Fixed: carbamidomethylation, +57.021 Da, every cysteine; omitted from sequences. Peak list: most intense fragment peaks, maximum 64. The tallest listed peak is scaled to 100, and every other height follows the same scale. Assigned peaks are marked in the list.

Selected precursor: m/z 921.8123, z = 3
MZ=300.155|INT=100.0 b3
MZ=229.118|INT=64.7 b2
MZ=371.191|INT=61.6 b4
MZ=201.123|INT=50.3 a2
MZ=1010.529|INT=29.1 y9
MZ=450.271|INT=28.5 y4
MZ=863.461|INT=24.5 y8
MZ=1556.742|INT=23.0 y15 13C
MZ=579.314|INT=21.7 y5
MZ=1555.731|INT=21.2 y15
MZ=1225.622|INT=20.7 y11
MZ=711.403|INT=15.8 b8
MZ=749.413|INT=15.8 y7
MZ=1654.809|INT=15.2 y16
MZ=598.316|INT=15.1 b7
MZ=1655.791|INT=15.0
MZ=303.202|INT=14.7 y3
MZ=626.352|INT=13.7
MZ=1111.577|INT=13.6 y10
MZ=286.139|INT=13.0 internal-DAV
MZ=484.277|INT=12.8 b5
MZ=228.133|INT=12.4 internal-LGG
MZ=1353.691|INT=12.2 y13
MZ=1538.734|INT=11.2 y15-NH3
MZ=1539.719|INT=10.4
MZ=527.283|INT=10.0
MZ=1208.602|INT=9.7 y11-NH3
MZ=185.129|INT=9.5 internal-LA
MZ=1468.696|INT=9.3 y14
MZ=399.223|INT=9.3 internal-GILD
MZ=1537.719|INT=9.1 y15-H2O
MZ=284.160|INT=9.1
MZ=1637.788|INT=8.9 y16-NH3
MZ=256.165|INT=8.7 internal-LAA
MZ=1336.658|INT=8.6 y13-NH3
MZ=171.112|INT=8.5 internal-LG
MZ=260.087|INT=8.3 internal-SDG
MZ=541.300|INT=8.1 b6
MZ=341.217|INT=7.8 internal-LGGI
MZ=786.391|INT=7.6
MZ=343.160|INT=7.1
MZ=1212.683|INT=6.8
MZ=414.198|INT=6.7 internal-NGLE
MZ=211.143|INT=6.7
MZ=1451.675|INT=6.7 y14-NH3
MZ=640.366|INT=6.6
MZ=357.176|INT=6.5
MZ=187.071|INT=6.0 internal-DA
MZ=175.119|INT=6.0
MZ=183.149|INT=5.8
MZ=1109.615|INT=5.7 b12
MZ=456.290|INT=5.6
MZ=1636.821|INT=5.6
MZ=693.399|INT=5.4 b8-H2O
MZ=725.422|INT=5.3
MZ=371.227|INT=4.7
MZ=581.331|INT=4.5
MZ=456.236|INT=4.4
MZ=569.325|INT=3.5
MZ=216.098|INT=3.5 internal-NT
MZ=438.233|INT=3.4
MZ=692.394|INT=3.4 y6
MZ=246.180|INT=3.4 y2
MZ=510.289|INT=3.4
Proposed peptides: {"DLAALGGILDAVVSDGANTFNGLEFGVK": "99%"}
Modifications: none | Molecular formula: C123H195N31O41 | Monoisotopic mass: 2762.4127 Da | Mass error: +0.9 ppm | Bonds covered: 21 of 27 | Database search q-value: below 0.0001 | Protein match: Outer membrane protein, 28Kda (omp28, Q5LTI5) | Protein positions: 122-149 | Taxon: Ruegeria pomeroyi | Observed mass: 2762.415 Da | Residues the ladder does not order: D1-L2, L9-V12, G16-A17, V27-K28

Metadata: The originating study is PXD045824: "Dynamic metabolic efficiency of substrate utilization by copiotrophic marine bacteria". Species in the dataset: Alteromonas macleodii and Ruegeria pomeroyi DSS-3. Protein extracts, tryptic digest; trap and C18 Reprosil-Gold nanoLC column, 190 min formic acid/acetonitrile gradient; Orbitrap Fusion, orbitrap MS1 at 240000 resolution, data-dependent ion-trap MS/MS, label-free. Experimental condition: strain: DSS-3; material: cells; medium: glucose + acetate. Peptides were generated by digestion with trypsin. Instrument used: Orbitrap Fusion.